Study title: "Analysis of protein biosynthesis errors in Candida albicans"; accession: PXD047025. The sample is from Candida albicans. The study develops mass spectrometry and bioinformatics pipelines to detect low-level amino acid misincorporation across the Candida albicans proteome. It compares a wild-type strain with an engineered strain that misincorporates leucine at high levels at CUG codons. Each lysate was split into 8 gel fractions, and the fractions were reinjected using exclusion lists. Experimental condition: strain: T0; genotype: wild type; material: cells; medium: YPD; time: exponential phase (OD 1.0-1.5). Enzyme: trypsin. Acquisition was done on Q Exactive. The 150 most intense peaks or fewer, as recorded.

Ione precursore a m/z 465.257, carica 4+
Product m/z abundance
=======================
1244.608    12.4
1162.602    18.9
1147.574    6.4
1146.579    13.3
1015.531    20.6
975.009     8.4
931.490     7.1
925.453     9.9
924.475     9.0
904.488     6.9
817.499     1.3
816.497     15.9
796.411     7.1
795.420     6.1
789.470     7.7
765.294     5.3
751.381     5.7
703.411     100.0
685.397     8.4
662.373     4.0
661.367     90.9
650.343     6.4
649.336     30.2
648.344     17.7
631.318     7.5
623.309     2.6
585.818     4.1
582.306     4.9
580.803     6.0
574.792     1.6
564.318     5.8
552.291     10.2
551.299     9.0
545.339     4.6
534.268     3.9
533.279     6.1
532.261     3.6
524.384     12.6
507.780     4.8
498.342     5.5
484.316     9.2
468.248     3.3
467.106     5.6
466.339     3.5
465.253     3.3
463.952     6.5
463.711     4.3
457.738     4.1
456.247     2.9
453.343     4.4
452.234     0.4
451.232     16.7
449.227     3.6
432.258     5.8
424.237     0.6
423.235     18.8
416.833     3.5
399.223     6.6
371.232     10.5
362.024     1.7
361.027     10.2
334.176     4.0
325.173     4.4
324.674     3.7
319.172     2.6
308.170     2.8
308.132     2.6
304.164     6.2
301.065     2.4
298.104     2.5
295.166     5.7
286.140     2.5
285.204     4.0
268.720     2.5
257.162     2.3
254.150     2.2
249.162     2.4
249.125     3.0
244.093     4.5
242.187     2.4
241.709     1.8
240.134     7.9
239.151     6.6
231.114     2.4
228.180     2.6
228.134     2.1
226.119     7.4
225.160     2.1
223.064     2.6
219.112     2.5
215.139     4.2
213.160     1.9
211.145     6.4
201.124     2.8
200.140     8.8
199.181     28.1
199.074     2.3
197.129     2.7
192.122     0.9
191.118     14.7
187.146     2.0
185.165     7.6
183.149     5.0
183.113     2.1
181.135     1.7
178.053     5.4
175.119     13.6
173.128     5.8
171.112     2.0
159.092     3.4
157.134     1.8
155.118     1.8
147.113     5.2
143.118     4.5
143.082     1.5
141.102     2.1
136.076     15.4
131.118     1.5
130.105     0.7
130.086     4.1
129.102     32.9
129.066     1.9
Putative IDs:
  LKEILNDQDKPLFER (99%)
Mods: none
Chemical formula: C83H136N22O26
Theoretical neutral mass: 1856.9996 Da
Intensity explained: 25%
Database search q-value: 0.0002
From protein: Deoxyhypusine hydroxylase (LIA1, Q59Z14)
Protein positions: 185-199
Organism: Candida albicans
Neutral mass: 1856.999 Da
Residues whose order the peaks leave open: N6-Q8
Fragment matches: y(1) at 175.119, b(2)-NH3 at 225.160, y(3)++ at 226.119, b(2) at 242.187, y(2) at 304.164, b(3) at 371.232, y(3) at 451.232, y(3) isotope at 452.234, ILND internal at 456.247, b(4) at 484.316, y(8)-H2O++ at 507.780, y(4) at 564.318, y(14)+++ at 582.306, y(10)++ at 631.318, y(5) at 661.367, y(5) isotope at 662.373, y(6) at 789.470, y(7) at 904.488, y(8)-NH3 at 1015.531, y(10)-NH3 at 1244.608